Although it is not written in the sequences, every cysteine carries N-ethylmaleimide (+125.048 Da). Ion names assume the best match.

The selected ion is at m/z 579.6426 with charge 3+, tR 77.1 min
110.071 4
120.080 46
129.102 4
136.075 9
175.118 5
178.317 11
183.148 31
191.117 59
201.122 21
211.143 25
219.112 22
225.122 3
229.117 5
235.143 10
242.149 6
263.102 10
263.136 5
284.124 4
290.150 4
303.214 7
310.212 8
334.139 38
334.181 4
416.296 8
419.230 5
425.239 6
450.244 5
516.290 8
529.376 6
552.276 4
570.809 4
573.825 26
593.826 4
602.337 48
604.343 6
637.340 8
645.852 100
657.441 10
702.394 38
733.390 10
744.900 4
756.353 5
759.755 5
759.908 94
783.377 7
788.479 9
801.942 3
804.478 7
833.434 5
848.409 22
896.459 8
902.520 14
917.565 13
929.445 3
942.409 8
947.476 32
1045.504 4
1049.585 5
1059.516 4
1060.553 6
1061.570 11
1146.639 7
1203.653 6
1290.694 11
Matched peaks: 120.080: imm. F, 129.102: y1-H2O, 191.117: a2, 201.122: int. IS, 219.112: b2, 229.117: int. DI, 242.149: int. QI, 263.102: int. FD, 303.214: y2, 334.139: b3, 416.296: y3, 529.376: y4, 573.825: y9²⁺, 593.826: y10-NH3²⁺, 602.337: y10²⁺, 637.340: y11-NH3²⁺, 645.852: y11²⁺, 657.441: y5, 702.394: y12²⁺, 759.908: y13²⁺, 788.479: y6, 833.434: y14²⁺, 902.520: y7, 1049.585: y8, 1146.639: y9, 1203.653: y10, 1290.694: y11
Putative IDs:
* AFDISGPFNMQIIRK - 99%
PTMs: none
Intensity explained: 66%
Bonds covered: 13 of 14
Neutral mass: 1735.906 Da

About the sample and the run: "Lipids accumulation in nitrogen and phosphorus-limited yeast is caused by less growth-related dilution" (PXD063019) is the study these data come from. Species in the dataset: Yarrowia lipolytica and Rhodotorula toruloides. The sample: strain: IFO0880; material: cells; method: label-free data-dependent acquisition, Orbitrap Fusion Lumos. The peptides result from digestion with trypsin. Ions fragmented via HCD.